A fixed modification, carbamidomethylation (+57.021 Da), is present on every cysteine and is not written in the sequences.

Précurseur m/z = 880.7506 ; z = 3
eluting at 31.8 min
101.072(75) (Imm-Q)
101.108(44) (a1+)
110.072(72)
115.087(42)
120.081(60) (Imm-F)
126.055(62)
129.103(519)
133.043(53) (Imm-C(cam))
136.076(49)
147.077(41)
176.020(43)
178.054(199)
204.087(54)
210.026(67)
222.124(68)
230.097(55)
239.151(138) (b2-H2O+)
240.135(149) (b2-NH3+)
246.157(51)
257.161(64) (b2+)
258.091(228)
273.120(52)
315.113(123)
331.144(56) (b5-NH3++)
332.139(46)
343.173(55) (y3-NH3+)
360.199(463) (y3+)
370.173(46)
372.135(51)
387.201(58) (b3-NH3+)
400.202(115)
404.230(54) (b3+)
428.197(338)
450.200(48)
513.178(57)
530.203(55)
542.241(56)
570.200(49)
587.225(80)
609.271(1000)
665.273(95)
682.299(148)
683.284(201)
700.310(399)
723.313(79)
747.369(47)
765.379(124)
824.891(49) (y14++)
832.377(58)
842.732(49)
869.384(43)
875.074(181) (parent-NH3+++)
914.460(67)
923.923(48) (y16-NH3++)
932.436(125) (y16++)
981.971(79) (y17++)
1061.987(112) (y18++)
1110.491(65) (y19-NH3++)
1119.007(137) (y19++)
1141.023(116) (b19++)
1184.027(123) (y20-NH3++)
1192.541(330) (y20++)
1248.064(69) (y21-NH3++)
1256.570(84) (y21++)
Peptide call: KQFNCVNTALSERVQECTDARN (good, 90%)
PTMs: only the fixed ones
Chemical formula: C106H174N36O39S2
Error: +4.5 ppm
Explained intensity: 36%
Cleavages seen: 8 of 21
Residues whose order the peaks leave open: N7-T8, A9-D19, A20-N22

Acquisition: Biological source: Macrostomum lignano. Conditions of this sample: strain: DV1; material: tail tissue; extract: deglycosylated. Protease used: Lys-N. The instrument was Q Exactive, and the fragmentation method was HCD.